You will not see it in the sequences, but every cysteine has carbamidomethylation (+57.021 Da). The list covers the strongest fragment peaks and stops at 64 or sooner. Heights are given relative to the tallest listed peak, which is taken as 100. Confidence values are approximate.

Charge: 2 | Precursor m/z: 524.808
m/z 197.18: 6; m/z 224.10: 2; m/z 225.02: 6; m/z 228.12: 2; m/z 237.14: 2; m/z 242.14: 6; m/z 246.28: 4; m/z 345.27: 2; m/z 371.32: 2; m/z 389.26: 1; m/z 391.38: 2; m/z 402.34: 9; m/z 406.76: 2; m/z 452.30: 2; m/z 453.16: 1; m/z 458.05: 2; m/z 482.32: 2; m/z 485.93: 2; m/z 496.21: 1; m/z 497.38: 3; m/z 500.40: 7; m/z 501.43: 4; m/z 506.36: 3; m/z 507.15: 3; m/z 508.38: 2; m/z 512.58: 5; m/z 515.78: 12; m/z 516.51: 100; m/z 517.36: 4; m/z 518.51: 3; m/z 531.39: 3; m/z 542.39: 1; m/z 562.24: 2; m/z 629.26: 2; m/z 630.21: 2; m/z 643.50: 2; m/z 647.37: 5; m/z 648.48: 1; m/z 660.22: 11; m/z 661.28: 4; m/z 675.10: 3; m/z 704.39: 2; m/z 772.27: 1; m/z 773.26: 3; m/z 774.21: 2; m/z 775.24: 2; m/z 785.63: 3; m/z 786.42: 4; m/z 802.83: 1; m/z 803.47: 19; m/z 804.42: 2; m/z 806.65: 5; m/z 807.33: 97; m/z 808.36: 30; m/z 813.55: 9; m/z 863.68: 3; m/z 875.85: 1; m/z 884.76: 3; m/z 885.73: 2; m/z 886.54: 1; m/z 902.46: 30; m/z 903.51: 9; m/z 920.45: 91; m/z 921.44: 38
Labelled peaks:
- b2-NH3, 225.02
- b2, 242.14
- y2, 246.28
- b3-H2O, 371.32
- y4, 402.34
- b4-H2O, 500.40
- precursor-H2O^2+, 515.78
- y5, 531.39
- b5-H2O, 629.26
- b5, 647.37
- b5 isotope, 648.48
- y6, 660.22
- y6 isotope, 661.28
- b7-NH3, 786.42
- b7, 803.47
- b7 isotope, 804.42
- y7, 807.33
- y7 isotope, 808.36
- b8, 902.46
- b8 isotope, 903.51
- y8, 920.45
- y8 isotope, 921.44
Ranked matches: {"KLFEEGVVK": "99%"}
Chemical formula: C49H81N11O14
Bond coverage: 7 of 8
Neutral mass: 1047.601 Da
Order not shown by the fragments: G6-V7

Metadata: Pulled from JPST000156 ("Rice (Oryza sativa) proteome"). The sample comes from Oryza sativa. Experimental condition: material: undifferentiated cultured cells; extract: tryptic digest; fraction: IEF fraction 4. Protein cleavage by trypsin. Run on LTQ Orbitrap. Fragment tolerance: 0.5 m/z.